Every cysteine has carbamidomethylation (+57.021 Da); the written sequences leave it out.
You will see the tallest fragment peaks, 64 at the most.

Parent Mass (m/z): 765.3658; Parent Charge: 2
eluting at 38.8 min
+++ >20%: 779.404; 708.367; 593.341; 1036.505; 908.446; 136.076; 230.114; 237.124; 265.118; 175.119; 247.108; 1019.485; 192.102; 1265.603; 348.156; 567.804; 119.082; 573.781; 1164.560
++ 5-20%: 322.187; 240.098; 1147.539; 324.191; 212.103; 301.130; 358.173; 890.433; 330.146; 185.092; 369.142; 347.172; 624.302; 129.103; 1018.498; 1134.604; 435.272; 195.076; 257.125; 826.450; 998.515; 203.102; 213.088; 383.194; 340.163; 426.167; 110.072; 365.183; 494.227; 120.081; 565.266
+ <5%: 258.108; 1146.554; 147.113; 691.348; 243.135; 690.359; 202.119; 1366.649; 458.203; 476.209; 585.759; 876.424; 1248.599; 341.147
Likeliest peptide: YTTQQEAN[Deamidated]GTLFR
P(correct): 0.99
Share of listed intensity explained: 80%; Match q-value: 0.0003; From protein: Lipoprotein (MXAN_2563, Q1D991); Location: 473-485; Neutral mass: 1528.717 Da; Order not fixed by the main ion series: G9-T10
Annotation:
immonium F: 120.08
immonium Y: 136.08
y(1): 175.12
int(TT-H2O): 185.09
int(TQ-CO): 202.12
int(TT): 203.10
int(TQ-H2O): 212.10
int(TQ): 230.11
a(2): 237.12
int(QE-H2O): 240.10
b(2)-H2O: 247.11
int(QQ): 257.13
int(QE): 258.11
b(2): 265.12
y(2): 322.19
int(TQQ-H2O): 340.16
b(3)-H2O: 348.16
int(TQQ): 358.17
y(3): 435.27
b(4)-H2O: 476.21
b(4): 494.23
y(10)-H2O^2+: 573.78
y(5): 593.34
y(11)-H2O^2+: 624.30
y(6)-H2O: 690.36
y(6)-NH3: 691.35
y(6): 708.37
y(7): 779.40
y(8)-H2O: 890.43
y(8): 908.45
y(9)-H2O: 1018.50
y(9)-NH3: 1019.49
y(9): 1036.51
y(10)-H2O: 1146.55
y(10)-NH3: 1147.54
y(10): 1164.56
y(11): 1265.60
y(12): 1366.65

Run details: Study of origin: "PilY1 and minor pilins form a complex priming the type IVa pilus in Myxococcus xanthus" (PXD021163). Species sampled: Myxococcus xanthus DK 1622. Sample details: strain: DK1622 derivative. Digestion enzyme: trypsin. Spectra were acquired on Q Exactive.